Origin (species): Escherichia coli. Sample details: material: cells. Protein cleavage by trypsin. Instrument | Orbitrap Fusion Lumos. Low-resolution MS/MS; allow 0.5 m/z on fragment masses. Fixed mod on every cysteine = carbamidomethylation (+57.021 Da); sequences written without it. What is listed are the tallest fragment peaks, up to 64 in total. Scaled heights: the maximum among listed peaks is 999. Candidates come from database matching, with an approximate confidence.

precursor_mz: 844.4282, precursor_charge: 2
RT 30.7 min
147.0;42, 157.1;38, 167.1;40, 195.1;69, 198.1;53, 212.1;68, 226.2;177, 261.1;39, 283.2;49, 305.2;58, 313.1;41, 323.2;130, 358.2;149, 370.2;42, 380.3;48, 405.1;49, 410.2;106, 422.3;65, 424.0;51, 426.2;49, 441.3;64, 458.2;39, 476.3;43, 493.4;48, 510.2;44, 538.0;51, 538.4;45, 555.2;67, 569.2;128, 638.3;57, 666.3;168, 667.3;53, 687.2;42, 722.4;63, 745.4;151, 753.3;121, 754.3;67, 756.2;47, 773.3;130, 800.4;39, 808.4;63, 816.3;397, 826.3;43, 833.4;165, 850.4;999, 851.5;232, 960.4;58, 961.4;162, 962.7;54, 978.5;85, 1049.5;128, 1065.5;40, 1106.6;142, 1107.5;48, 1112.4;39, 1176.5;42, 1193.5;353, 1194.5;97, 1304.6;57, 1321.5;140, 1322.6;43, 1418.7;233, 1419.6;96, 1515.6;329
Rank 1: ATPPQSGAQPPARAPGGQ
Reliability: 99%
Other candidates: none found
Modified residues: none
Molecular formula: C71H114N24O24
Intensity explained: 56%
Bond coverage: 12 of 17
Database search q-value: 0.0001
From protein: Cell shape-determining protein MreC (mreC, P16926)
Protein's organism: Escherichia coli
Order not shown by the fragments: A1-T2, P11-A14
Fragment annotation: y1 (147.0); y3 (261.1); y4 (358.2); y8 (753.3); y9 (850.4); y10 (978.5); y11 (1049.5); y12 (1106.6); y13 (1193.5); y14 (1321.5); y15 (1418.7); y16 (1515.6); y7-H2O (638.3); y9-NH3 (833.4); y10-NH3 (961.4); y13-NH3 (1176.5); y14-NH3 (1304.6); y8 13C (754.3); y9 13C (851.5); y12 13C (1107.5); y13 13C (1194.5); y14 13C (1322.6); y15 13C (1419.6)